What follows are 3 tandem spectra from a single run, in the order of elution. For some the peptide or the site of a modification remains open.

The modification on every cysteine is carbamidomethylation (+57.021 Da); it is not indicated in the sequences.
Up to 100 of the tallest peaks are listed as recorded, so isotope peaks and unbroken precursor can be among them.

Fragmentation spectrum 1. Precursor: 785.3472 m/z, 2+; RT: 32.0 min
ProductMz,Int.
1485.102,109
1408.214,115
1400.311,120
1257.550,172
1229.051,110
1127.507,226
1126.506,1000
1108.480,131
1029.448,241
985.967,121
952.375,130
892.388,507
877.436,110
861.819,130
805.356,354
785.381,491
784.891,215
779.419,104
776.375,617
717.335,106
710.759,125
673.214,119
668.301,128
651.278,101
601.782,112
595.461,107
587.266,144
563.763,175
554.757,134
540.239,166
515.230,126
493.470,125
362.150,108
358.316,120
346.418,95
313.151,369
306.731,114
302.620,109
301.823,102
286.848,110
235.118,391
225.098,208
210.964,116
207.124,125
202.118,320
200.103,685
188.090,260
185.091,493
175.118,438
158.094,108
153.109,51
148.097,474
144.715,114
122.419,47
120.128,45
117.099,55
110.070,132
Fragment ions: 175.118 (y1), 540.239 (y4), 668.301 (y5), 805.356 (y6), 892.388 (y7), 1029.448 (y8), 515.230 (y8++), 1126.506 (y9), 563.763 (y9++), 1257.550 (y10), 185.091 (b2), 313.151 (b3), 158.094 (y1-NH3), 651.278 (y5-NH3), 1108.480 (y9-H2O), 554.757 (y9-H2O++), 200.103 (int. AQ), 207.124 (int. PH-CO), 225.098 (int. HS), 235.118 (int. PH), 587.266 (int. PHSHQ), 110.070 (Imm-H), 1127.507 (y9 isotope)
Best candidate: (+42.01)-AAQMPHSHQYSDR (99%)
Theoretical neutral mass: 1568.6790 Da; Residues the ladder does not order: A1-A2, Y10-D12

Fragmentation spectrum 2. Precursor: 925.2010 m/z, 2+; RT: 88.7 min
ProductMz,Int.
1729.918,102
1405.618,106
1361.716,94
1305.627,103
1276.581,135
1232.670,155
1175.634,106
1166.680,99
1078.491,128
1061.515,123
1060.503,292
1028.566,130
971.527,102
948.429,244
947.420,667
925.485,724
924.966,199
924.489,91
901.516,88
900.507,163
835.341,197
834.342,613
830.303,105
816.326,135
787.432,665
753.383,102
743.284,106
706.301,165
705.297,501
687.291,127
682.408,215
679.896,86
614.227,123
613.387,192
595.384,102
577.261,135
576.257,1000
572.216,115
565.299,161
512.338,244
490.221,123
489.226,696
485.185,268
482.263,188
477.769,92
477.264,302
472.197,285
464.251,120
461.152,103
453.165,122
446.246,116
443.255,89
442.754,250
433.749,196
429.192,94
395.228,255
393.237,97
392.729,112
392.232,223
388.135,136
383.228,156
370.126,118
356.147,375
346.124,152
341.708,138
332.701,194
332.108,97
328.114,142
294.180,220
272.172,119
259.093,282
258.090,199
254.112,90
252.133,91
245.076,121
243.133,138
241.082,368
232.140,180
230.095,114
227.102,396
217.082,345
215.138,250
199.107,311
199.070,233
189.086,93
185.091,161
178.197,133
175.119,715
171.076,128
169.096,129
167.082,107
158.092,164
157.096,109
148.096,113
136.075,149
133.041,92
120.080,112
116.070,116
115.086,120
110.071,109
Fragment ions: none
Best candidate: unidentified

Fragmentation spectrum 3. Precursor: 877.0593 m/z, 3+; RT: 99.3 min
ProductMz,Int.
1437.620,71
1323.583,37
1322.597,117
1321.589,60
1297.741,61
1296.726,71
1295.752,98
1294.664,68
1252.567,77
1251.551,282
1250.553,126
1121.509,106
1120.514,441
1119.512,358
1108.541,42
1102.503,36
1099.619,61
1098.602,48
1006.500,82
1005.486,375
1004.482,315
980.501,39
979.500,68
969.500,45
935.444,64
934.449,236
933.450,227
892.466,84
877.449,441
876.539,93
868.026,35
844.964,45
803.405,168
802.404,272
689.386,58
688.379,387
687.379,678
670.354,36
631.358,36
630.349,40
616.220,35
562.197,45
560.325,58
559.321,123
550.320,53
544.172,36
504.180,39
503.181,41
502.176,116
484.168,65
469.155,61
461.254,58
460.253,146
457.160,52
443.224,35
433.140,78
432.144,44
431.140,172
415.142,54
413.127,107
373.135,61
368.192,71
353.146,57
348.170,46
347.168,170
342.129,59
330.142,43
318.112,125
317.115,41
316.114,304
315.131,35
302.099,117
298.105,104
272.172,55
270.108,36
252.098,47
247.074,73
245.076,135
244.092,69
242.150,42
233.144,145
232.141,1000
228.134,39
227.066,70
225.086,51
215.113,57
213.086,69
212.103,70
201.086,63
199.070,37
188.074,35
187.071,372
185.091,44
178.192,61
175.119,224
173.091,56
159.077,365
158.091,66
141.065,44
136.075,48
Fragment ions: none
Best candidate: none found
Part of the spectrum fits: DAEDAMDAMDGAVLDGR/2 at m/z 876.36, with 175.119 (y1), 187.071 (b2), 232.141 (y2), 316.114 (b3), 347.168 (y3), 431.140 (b4), 460.253 (y4), 502.176 (b5), 559.321 (y5), 687.379 (y7), 802.404 (y8), 933.450 (y9), 1004.482 (y10), 1119.512 (y11), 1250.553 (y12), 1321.589 (y13)

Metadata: The sample material stems from Mus musculus. RIPA lysates, acetone precipitation, reduction/alkylation, light/heavy formaldehyde dimethylation, 1:1 mixing, trypsin digestion, polyglycerol-aldehyde negative selection of N-terminal peptides (TAILS), SDB-RPS desalting, fractionation, LC-MS/MS on LTQ-Orbitrap. Sample details: strain: C57BL/6; material: primary cortical neurons (embryonic, 7 days in vitro); medium: neurobasal medium with B27; extract: N-terminal peptide enrichment (TAILS); fraction: fraction 1. The protease here was trypsin. The mass spectrometer used was LTQ Orbitrap, with HCD as the fragmentation method.